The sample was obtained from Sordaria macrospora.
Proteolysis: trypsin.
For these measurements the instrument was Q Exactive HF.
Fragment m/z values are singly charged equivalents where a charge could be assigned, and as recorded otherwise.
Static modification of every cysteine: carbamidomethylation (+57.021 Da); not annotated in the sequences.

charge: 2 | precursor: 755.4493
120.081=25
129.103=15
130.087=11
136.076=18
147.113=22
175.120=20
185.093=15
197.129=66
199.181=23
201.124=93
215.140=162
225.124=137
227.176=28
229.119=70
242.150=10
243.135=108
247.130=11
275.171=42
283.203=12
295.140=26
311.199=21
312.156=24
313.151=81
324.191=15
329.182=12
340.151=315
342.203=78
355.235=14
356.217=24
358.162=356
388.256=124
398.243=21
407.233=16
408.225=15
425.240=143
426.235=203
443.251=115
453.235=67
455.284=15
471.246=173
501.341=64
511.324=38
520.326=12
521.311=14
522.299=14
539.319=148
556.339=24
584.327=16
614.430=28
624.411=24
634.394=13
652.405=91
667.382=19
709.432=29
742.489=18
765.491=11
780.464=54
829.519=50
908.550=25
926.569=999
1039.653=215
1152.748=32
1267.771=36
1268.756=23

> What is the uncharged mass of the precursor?
Multiplying (m/z − 1.00728) by 2 gives a neutral mass of 1508.884 Da.

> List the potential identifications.
ELDILPSQLILGAK (99%)

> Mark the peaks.
- y9, 926.569
- b3, 358.162
- b3-H2O, 340.151
- y10, 1039.653
- LPSQ internal, 426.235
- b4, 471.246
- a2, 215.140
- PSQLI internal, 539.319
- b2-H2O, 225.124
- y4, 388.256
- a4, 443.251
- b2, 243.135
- y2-NH3, 201.124
- PSQLIL internal, 652.405
- PSQ internal, 313.151
- LDI internal, 342.203
- LD internal, 229.119
- b4-H2O, 453.235
- y5, 501.341
- y8, 829.519
- y3, 275.171
- y10-H2O++, 511.324
- y12, 1267.771
- y11, 1152.748
- IL internal, 227.176
- y6, 614.430
- PSQ-H2O internal, 295.140
- y9-H2O, 908.550
- a5, 556.339
- IL-CO internal, 199.181
- y1, 147.113
- y7, 742.489
- b5, 584.327
- y1-H2O, 129.103
- PS internal, 185.093
- LDIL internal, 455.284
- QLI internal, 355.235
- y12++, 634.394
- SQL internal, 329.182
- y10++, 520.326
- y1-NH3, 130.087
- QL internal, 242.150

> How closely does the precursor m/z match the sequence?
The computed m/z is 755.4480; the error is therefore +1.8 ppm.

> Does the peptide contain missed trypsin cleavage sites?
There are none.